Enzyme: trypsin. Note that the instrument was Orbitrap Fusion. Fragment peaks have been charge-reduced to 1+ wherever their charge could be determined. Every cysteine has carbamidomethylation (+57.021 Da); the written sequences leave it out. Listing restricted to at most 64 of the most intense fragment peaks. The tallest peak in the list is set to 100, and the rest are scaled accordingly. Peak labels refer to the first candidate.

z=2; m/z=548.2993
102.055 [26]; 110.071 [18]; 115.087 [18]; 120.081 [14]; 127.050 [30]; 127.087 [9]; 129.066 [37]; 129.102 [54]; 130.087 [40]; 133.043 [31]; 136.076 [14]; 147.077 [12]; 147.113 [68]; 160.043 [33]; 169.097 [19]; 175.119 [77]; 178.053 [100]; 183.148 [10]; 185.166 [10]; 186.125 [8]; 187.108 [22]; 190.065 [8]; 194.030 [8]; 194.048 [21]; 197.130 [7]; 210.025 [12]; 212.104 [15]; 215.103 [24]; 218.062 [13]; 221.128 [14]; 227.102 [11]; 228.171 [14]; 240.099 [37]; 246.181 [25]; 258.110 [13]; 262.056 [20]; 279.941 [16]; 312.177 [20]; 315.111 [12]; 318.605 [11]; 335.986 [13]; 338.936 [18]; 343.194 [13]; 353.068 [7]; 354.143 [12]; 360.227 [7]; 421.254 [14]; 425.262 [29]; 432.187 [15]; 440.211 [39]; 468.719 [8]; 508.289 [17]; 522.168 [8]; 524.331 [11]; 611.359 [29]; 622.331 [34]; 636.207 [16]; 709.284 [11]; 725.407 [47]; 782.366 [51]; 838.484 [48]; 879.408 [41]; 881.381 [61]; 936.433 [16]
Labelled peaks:
a1: 102.055
immonium H: 110.071
y1: 175.119
b2-H2O: 240.099
b2: 258.110
y2: 312.177
a3: 343.194
y3: 425.262
y4: 524.331
y5: 611.359
y6: 725.407
y7: 838.484
Putative peptide: EQINSVLHR
Confidence: secure
Could also be: none
Modified residues: none
Formula: C46H78N16O15
Calculated monoisotopic mass: 1094.5833 Da
Mass error: +0.7 ppm
Backbone bonds with an ion: 7 of 8
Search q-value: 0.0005
Order taken from the database: E1-Q2